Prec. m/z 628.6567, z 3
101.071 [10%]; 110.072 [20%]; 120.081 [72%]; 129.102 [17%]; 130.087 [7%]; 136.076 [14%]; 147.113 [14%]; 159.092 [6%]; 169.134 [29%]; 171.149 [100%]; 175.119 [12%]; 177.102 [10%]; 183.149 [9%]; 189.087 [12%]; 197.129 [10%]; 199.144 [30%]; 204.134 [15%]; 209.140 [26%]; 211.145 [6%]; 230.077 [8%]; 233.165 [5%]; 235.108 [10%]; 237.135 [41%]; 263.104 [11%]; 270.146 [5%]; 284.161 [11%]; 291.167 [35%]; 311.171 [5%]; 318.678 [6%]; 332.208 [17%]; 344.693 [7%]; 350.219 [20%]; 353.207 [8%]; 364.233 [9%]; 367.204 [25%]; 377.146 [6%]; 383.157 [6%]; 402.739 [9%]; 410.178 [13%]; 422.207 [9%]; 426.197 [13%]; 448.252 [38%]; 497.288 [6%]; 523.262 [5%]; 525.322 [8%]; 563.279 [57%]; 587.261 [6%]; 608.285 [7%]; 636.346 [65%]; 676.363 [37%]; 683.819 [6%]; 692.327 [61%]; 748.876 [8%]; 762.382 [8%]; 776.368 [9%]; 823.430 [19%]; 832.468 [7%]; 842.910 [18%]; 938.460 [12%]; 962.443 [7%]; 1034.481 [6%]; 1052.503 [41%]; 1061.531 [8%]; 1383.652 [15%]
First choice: LIHSGQPVNDFIDTATR (confidence 99%)
Modified residues: none
Error: -2.9 ppm
Explained intensity: 41%
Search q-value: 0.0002
Cleavage: one end was not made by the enzyme
Fragment assignments:
101.071 immonium Q
110.072 immonium H
120.081 immonium F
175.119 y1
311.171 int. PVN
318.678 b6^2
364.233 b3
367.204 b7^2
377.146 int. NDF
410.178 int. HSGQ
426.197 int. PVND
448.252 y4
563.279 y5
636.346 b6
676.363 y6
823.430 y7
832.468 b8
938.460 y8
1052.503 y9
1061.531 b10

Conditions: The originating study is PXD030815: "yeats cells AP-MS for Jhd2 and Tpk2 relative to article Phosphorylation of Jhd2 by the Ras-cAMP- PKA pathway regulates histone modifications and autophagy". This sample is of Saccharomyces cerevisiae origin. Sample conditions: material: affinity-purified protein complexes from cell lysate; medium: YPD rich medium; time: grown to OD600 1.0; extract: anti-FLAG or IgG bead affinity purification, on-bead trypsin digest. Protease: trypsin. Precursors were fragmented using HCD; instrument: Q Exactive HF.